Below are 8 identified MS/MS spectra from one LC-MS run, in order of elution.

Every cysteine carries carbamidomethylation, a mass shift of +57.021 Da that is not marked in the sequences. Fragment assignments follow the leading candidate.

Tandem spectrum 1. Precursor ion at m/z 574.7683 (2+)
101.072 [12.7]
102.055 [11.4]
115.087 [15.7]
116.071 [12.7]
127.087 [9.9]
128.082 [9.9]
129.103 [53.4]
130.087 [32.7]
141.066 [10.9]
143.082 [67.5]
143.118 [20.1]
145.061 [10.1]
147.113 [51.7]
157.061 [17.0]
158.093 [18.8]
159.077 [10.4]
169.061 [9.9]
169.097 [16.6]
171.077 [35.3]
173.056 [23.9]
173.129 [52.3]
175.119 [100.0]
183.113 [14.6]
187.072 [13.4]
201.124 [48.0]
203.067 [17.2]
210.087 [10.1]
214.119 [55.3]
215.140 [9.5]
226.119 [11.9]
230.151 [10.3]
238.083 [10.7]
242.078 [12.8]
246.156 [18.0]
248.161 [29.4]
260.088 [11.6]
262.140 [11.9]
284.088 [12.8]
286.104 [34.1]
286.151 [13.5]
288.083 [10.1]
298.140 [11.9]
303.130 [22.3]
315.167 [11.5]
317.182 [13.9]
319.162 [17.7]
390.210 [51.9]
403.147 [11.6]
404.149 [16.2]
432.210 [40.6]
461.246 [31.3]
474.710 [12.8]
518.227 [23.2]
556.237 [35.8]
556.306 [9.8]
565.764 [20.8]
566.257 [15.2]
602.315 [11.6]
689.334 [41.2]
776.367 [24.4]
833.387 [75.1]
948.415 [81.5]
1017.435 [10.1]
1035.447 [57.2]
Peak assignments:
* 101.072 = Imm-Q
* 141.066 = internal AS-H2O
* 145.061 = internal GS
* 158.093 = y_1-NH3
* 159.077 = internal AS
* 173.056 = internal DG
* 173.129 = a_2
* 175.119 = y_1
* 183.113 = b_2-H2O
* 201.124 = b_2
* 203.067 = internal SD
* 242.078 = internal SDG-H2O
* 260.088 = internal SDG
* 286.151 = y_2-NH3
* 298.140 = b_3-H2O
* 390.210 = y_3
* 461.246 = y_4
* 474.710 = y_9(2+)
* 518.227 = y_10(2+)
* 556.237 = b_6-H2O
* 565.764 = precursor-H2O(2+)
* 566.257 = precursor-NH3(2+)
* 689.334 = y_6
* 776.367 = y_7
* 833.387 = y_8
* 948.415 = y_9
* 1017.435 = y_10-H2O
* 1035.447 = y_10
Candidate: LSDGSNNASQR [99%]
Chemical formula: C43H73N17O20 | Calculated mass: 1147.5218 Da

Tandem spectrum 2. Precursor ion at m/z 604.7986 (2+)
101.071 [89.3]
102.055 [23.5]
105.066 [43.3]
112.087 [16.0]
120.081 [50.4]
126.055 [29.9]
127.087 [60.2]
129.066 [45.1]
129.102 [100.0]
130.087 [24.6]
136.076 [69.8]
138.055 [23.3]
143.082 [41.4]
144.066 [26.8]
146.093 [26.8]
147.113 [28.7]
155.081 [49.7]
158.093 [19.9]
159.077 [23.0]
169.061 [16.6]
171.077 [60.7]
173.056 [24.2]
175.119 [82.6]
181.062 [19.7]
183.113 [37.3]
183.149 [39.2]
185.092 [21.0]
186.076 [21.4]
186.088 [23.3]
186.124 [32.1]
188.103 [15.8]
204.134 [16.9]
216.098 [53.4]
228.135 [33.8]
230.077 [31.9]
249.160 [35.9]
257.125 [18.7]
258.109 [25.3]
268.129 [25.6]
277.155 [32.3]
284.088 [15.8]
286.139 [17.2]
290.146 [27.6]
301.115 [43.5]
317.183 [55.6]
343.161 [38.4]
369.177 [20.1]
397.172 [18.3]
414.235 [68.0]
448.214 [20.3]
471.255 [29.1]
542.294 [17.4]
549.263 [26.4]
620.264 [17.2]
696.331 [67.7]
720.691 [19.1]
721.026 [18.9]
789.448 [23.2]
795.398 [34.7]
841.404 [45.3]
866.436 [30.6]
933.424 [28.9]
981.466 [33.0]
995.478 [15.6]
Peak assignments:
* 112.087 = Imm-R-NH3
* 120.081 = Imm-F
* 158.093 = y_1-NH3
* 175.119 = y_1
* 228.135 = b_2
* 286.139 = internal DAV
* 290.146 = y_2
* 301.115 = internal NDA
* 343.161 = b_3
* 397.172 = b_4-NH3
* 448.214 = y_4
* 549.263 = y_5
* 696.331 = y_6
* 795.398 = y_7
* 866.436 = y_8
* 981.466 = y_9
Candidate: INDAVFTGTDR [99%]
Chemical formula: C51H81N15O19 | Calculated mass: 1207.5833 Da | Species: Brugia malayi

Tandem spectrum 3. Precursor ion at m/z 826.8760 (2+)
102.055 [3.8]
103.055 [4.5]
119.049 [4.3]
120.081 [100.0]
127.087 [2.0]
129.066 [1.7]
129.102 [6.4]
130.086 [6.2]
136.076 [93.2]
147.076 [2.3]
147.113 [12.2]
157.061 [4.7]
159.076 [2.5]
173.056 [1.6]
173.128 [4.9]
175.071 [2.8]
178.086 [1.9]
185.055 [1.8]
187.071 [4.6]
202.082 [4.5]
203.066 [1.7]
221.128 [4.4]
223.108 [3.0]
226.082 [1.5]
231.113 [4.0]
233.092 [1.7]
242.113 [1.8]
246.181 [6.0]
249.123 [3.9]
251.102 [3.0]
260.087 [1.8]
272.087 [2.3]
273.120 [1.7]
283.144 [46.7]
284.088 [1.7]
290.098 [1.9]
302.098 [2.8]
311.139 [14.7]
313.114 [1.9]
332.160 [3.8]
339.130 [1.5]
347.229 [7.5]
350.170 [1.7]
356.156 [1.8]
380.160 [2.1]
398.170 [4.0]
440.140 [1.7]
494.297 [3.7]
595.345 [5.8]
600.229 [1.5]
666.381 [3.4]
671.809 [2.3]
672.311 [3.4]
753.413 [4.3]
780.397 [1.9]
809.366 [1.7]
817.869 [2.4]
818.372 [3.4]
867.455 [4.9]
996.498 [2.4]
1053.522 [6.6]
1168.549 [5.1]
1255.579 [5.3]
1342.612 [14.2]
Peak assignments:
* 102.055 = Imm-E
* 120.081 = Imm-F
* 129.102 = y_1-H2O
* 130.086 = y_1-NH3
* 136.076 = Imm-Y
* 147.076 = internal SS-CO
* 147.113 = y_1
* 157.061 = internal SS-H2O
* 159.076 = internal SA
* 173.056 = internal DG
* 175.071 = internal SS
* 185.055 = internal SD-H2O
* 187.071 = internal GE
* 202.082 = internal NS
* 203.066 = internal SD
* 221.128 = internal TF-CO
* 223.108 = internal YS-CO
* 231.113 = internal TF-H2O
* 233.092 = internal YS-H2O
* 246.181 = y_2
* 249.123 = internal TF
* 251.102 = internal YS
* 260.087 = internal SDG
* 272.087 = internal SSD-H2O
* 273.120 = internal NSA
* 283.144 = a_2
* 284.088 = internal DGE-H2O
* 290.098 = internal SSD
* 302.098 = internal DGE
* 311.139 = b_2
* 332.160 = internal TFT-H2O
* 347.229 = y_3
* 350.170 = internal TFT
* 380.160 = b_3-H2O
* 398.170 = b_3
* 494.297 = y_4
* 595.345 = y_5
* 600.229 = b_5
* 666.381 = y_6
* 671.809 = y_13(2+)
* 672.311 = y_13(2+) iso1
* 753.413 = y_7
* 817.869 = precursor-H2O(2+)
* 818.372 = precursor-H2O(2+) iso1
* 867.455 = y_8
* 996.498 = y_9
* 1053.522 = y_10
* 1168.549 = y_11
* 1255.579 = y_12
* 1342.612 = y_13
Candidate: FYSSDGENSATFTVK [99%]
Chemical formula: C73H105N17O27 | Calculated mass: 1651.7366 Da

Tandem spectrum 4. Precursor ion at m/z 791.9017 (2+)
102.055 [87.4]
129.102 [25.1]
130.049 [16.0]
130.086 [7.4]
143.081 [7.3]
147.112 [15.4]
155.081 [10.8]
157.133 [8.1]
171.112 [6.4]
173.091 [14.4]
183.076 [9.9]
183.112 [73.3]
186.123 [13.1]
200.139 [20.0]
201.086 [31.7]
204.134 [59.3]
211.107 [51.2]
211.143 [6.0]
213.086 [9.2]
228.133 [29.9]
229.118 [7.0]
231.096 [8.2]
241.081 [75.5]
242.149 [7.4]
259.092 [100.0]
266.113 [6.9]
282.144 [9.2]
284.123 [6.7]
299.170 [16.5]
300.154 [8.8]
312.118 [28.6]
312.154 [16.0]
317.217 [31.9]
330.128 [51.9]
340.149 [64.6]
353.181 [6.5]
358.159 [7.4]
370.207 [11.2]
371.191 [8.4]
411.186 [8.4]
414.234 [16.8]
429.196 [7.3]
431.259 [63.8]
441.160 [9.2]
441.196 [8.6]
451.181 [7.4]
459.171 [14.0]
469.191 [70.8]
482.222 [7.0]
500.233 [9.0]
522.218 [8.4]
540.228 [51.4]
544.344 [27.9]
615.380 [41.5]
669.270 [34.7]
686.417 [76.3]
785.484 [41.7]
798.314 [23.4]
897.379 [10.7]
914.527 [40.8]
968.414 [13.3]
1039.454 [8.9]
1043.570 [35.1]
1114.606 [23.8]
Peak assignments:
* 102.055 = Imm-E
* 129.102 = y_1-H2O
* 130.086 = y_1-NH3
* 143.081 = internal AA
* 147.112 = y_1
* 171.112 = internal VA
* 173.091 = internal EA-CO
* 183.076 = internal EA-H2O
* 183.112 = a_2
* 186.123 = y_2-H2O
* 200.139 = internal IN-CO
* 201.086 = internal EA
* 204.134 = y_2
* 211.107 = b_2
* 228.133 = internal IN
* 229.118 = internal VE
* 231.096 = internal EE-CO
* 241.081 = internal EE-H2O
* 242.149 = internal VAA
* 259.092 = internal EE
* 282.144 = internal EVA-H2O
* 299.170 = internal AIN
* 300.154 = internal EVA
* 312.118 = internal EEA-H2O
* 312.154 = a_3
* 317.217 = y_3
* 330.128 = internal EEA
* 340.149 = b_3
* 358.159 = internal VEE
* 370.207 = internal AAIN
* 371.191 = internal EVAA
* 414.234 = y_4-NH3
* 429.196 = internal VEEA
* 431.259 = y_4
* 441.196 = a_4
* 451.181 = b_4-H2O
* 459.171 = internal EEAE
* 469.191 = b_4
* 522.218 = b_5-H2O
* 540.228 = b_5
* 544.344 = y_5
* 615.380 = y_6
* 669.270 = b_6
* 686.417 = y_7
* 785.484 = y_8
* 798.314 = b_7
* 897.379 = b_8
* 914.527 = y_9
* 968.414 = b_9
* 1039.454 = b_10
* 1043.570 = y_10
* 1114.606 = y_11
Candidate: [Gln->pyro-Glu]-QVEEAEEVAAINLGK [99%]
Chemical formula: C68H111N17O26 | Calculated mass: 1581.7886 Da | Species: Brugia malayi

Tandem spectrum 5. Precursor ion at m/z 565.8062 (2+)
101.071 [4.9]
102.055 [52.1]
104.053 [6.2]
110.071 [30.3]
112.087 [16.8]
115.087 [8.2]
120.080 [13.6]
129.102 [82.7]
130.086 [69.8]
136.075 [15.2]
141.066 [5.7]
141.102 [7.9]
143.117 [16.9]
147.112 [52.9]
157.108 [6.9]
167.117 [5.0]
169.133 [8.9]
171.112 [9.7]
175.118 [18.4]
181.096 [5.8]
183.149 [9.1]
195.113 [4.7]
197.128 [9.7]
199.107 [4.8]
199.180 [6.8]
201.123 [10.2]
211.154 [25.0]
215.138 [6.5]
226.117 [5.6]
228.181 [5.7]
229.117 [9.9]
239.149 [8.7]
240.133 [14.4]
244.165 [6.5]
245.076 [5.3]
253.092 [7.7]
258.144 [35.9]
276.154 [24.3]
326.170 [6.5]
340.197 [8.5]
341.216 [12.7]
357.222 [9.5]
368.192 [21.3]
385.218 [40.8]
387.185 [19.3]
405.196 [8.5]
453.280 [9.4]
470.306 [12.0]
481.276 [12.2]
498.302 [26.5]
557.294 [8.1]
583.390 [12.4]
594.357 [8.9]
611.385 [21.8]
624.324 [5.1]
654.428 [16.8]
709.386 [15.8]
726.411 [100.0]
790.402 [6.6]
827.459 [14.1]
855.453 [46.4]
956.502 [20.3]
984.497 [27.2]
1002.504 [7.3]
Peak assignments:
* 102.055 = Imm-E
* 112.087 = Imm-R-NH3
* 129.102 = y_1-H2O
* 130.086 = y_1-NH3
* 147.112 = y_1
* 201.123 = internal VE-CO
* 228.181 = a_2
* 229.117 = internal VE
* 239.149 = b_2-NH3
* 245.076 = internal DE
* 258.144 = y_2-H2O
* 276.154 = y_2
* 357.222 = a_3
* 368.192 = b_3-NH3
* 385.218 = b_3
* 387.185 = y_3-H2O
* 405.196 = y_3
* 470.306 = a_4
* 481.276 = b_4-NH3
* 498.302 = b_4
* 557.294 = precursor-NH3(2+)
* 583.390 = a_5
* 594.357 = b_5-NH3
* 611.385 = b_5
* 709.386 = b_6-NH3
* 726.411 = b_6
* 827.459 = a_7
* 855.453 = b_7
* 956.502 = a_8
* 984.497 = b_8
Candidate: RVEILDEEK [99%]
Chemical formula: C48H83N13O18 | Calculated mass: 1129.5979 Da

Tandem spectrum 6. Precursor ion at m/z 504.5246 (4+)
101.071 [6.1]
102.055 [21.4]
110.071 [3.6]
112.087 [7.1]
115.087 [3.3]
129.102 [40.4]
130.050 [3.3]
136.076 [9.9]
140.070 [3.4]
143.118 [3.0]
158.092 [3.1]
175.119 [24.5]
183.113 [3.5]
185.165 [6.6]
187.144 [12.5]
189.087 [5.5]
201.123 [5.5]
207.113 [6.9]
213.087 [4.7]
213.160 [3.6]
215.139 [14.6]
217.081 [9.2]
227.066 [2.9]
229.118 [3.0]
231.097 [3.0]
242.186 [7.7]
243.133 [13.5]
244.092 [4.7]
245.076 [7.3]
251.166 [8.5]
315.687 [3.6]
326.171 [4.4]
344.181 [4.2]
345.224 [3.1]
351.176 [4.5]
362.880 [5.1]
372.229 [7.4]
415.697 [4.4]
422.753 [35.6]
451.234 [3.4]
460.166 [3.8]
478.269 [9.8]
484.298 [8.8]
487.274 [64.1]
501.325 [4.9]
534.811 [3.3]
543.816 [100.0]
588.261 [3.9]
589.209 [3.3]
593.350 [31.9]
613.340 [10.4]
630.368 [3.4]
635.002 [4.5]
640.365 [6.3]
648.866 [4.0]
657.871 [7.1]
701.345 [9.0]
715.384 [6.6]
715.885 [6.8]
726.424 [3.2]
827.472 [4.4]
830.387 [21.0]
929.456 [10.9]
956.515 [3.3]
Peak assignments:
* 101.071 = Imm-Q
* 102.055 = Imm-E
* 112.087 = Imm-R-NH3
* 158.092 = y_1-NH3
* 175.119 = y_1
* 185.165 = internal VL-CO
* 187.144 = internal TI-CO
* 189.087 = internal SE-CO
* 201.123 = internal EV-CO
* 213.087 = internal ET-H2O
* 213.160 = internal VL
* 215.139 = internal TI
* 217.081 = internal SE
* 227.066 = internal DE-H2O
* 229.118 = internal EV
* 231.097 = internal ET
* 242.186 = b_2
* 243.133 = internal LE
* 244.092 = internal QD
* 245.076 = internal DE
* 251.166 = y_4(2+)
* 315.687 = y_5(2+)
* 326.171 = internal LET-H2O
* 344.181 = internal LET
* 351.176 = b_6(2+)
* 362.880 = y_9(3+)
* 372.229 = y_6(2+)
* 415.697 = b_7(2+)
* 422.753 = y_7(2+)
* 460.166 = internal SEQD
* 478.269 = y_8-H2O(2+)
* 484.298 = y_4-NH3
* 487.274 = y_8(2+)
* 501.325 = y_4
* 534.811 = y_9-H2O(2+)
* 543.816 = y_9(2+)
* 593.350 = y_10(2+)
* 613.340 = y_5-NH3
* 630.368 = y_5
* 648.866 = y_11-H2O(2+)
* 657.871 = y_11(2+)
* 701.345 = b_6
* 715.384 = y_12(2+)
* 715.885 = y_12(2+) iso1
* 726.424 = y_6-NH3
* 827.472 = y_7-NH3
* 830.387 = b_7
* 929.456 = b_8
* 956.515 = y_8-NH3
Candidate: LKSEQDEVLETIEGLRR [98%]
Chemical formula: C85H147N25O31 | Calculated mass: 2014.0695 Da

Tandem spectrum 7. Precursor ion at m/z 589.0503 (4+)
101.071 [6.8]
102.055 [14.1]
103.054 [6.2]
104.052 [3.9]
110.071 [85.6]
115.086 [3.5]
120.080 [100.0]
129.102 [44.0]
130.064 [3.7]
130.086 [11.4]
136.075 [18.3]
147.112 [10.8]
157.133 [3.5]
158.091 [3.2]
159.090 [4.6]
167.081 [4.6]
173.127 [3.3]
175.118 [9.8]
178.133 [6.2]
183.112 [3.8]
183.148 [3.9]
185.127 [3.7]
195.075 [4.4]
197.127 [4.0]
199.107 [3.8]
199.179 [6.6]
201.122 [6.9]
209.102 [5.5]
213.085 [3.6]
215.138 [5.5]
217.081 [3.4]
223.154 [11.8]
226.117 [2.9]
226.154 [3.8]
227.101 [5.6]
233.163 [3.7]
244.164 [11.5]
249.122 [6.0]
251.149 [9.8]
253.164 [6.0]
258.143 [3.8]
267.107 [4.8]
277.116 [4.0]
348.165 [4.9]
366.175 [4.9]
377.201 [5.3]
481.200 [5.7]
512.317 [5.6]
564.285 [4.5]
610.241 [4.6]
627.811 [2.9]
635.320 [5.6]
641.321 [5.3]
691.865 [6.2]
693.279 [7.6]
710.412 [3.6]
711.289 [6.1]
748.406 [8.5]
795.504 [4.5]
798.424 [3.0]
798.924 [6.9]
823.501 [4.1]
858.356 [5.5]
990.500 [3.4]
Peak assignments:
* 102.055 = Imm-E
* 110.071 = Imm-H
* 120.080 = Imm-F
* 129.102 = y_1-H2O
* 130.086 = y_1-NH3
* 147.112 = y_1
* 157.133 = internal IA-CO
* 173.127 = internal TV-CO
* 183.112 = internal TV-H2O
* 185.127 = internal IA
* 201.122 = internal TV
* 209.102 = internal AH
* 223.154 = a_2
* 249.122 = internal TF
* 251.149 = b_2
* 258.143 = y_2-H2O
* 267.107 = internal HE
* 348.165 = b_3-H2O
* 366.175 = b_3
* 377.201 = y_3
* 481.200 = b_4
* 564.285 = y_10(2+)
* 610.241 = b_5
* 635.320 = y_12(2+)
* 691.865 = y_13(2+)
* 693.279 = b_6-H2O
* 711.289 = b_6
* 748.406 = y_14(2+)
* 858.356 = b_7
* 990.500 = y_9
Candidate: HIDDETFLIAAHEVANTVTEK [90%]
Chemical formula: C103H161N27O36 | Calculated mass: 2352.1598 Da | Species: Brugia malayi

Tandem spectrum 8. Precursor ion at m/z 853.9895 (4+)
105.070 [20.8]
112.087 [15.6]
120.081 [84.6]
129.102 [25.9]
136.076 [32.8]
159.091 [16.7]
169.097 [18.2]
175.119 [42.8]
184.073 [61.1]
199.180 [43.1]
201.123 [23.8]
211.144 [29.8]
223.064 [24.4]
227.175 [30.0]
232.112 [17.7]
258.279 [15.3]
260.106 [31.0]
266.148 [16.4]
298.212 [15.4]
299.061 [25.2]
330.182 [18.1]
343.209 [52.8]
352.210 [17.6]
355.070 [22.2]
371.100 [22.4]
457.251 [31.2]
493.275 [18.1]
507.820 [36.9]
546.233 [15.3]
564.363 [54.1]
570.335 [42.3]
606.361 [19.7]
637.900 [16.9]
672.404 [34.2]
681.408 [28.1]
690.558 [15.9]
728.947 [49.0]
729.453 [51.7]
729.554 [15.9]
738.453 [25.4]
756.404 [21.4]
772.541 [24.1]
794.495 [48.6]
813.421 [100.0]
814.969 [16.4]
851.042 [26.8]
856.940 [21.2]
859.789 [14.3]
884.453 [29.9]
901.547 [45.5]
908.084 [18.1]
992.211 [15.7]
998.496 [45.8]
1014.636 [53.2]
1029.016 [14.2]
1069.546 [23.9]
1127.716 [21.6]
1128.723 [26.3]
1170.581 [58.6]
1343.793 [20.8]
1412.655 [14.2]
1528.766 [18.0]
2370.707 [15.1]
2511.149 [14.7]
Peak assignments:
* 112.087 = Imm-R-NH3
* 120.081 = Imm-F
* 169.097 = internal PA
* 175.119 = y_1
* 199.180 = internal LI-CO
* 201.123 = internal SI
* 211.144 = b_2
* 227.175 = internal LI
* 232.112 = internal VC-CO
* 260.106 = internal VC
* 266.148 = internal PPA
* 298.212 = internal LIA
* 343.209 = y_3
* 457.251 = y_4
* 493.275 = internal PPAVQ
* 570.335 = y_5
* 606.361 = b_6
* 756.404 = y_7
* 813.421 = y_8
* 856.940 = y_17(2+)
* 884.453 = y_9
* 901.547 = b_9
* 998.496 = y_10
* 1014.636 = b_10
* 1069.546 = y_11
* 1127.716 = b_11
* 1128.723 = b_11 iso1
* 1170.581 = y_12
* 1343.793 = b_13-H2O
* 1412.655 = y_14-NH3
* 1528.766 = y_15
Candidate: IPPAVQPVVLIFSIILIAVCVTANAGGEINPAR [98%]
Chemical formula: C157H262N40O42S | Calculated mass: 3411.9316 Da | Species: Brugia malayi

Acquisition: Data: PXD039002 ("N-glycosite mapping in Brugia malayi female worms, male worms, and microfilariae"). The sample derives from Brugia malayi. Sample details: material: whole worms; time: adult male; treatment: PNGase F deglycosylation in 18O water; extract: total tryptic peptides (no enrichment). The digestion used trypsin. Spectra were acquired on Q Exactive.